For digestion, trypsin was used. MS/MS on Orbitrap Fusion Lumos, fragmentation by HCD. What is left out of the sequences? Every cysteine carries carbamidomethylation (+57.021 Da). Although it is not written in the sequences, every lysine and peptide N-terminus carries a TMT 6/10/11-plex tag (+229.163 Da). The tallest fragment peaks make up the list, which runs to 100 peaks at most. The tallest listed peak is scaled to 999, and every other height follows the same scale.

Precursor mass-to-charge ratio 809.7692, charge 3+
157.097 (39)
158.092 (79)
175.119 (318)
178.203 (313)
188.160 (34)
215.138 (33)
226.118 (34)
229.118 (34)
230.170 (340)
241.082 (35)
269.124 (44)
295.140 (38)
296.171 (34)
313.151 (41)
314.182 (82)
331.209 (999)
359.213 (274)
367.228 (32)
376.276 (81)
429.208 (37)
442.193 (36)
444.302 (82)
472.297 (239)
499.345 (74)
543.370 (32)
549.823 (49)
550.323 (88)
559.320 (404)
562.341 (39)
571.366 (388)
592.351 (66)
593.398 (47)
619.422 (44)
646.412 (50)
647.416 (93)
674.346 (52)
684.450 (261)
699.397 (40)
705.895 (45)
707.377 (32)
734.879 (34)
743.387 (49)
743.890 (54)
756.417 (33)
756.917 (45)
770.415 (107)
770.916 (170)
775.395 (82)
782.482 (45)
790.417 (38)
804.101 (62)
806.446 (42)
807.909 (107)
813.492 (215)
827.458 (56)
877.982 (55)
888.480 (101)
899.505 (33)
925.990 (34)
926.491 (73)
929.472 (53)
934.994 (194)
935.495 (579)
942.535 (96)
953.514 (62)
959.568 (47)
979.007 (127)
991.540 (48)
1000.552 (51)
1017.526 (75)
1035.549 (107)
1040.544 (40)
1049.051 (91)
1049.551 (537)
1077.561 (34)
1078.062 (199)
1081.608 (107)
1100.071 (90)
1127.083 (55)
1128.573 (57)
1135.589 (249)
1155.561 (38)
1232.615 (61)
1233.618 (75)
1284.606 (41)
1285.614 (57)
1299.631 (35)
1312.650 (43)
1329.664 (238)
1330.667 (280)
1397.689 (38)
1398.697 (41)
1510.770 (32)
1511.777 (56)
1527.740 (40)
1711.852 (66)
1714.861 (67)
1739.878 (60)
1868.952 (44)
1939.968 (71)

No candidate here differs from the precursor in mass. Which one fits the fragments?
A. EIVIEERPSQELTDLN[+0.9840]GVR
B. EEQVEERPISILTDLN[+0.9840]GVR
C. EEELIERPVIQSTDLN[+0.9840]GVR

It's A: EIVIEERPSQELTDLN[+0.9840]GVR. Compare the matched b and y ions: 24 for A, 14 for B and 12 for C.

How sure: 0.99
Peak identities: [(331.209, "y3"), (559.320, "y5"), (571.366, "b3"), (230.170, "tag ion"), (175.119, "y1"), (1330.667, "y12+i"), (359.213, "b1"), (684.450, "b4"), (472.297, "b2"), (1329.664, "y12"), (813.492, "b5"), (934.994, "b14²⁺"), (770.916, "b11²⁺+i"), (807.909, "y14²⁺"), (1081.608, "b7-NH3"), (770.415, "b11²⁺"), (888.480, "y8"), (942.535, "b6"), (1049.051, "b16²⁺"), (444.302, "a2"), (775.395, "y7"), (314.182, "y3-NH3"), (158.092, "y1-NH3"), (1233.618, "y11+i"), (1017.526, "y9"), (926.491, "b14-H2O²⁺+i"), (804.101, "prec-NH3³⁺"), (1232.615, "y11"), (743.890, "y13²⁺+i"), (674.346, "y6"), (549.823, "b7²⁺"), (743.387, "y13²⁺"), (991.540, "b15²⁺"), (705.895, "b10²⁺"), (1312.650, "y12-NH3"), (313.151, "int. PSQ"), (1040.544, "b16-NH3²⁺"), (157.097, "int. GV"), (295.140, "int. PSQ-H2O"), (429.208, "y4-NH3"), (442.193, "int. PSQE"), (734.879, "y13-NH3²⁺"), (925.990, "b14-H2O²⁺"), (1077.561, "b17²⁺"), (229.118, "int. DL"), (215.138, "int. LT"), (543.370, "a3")]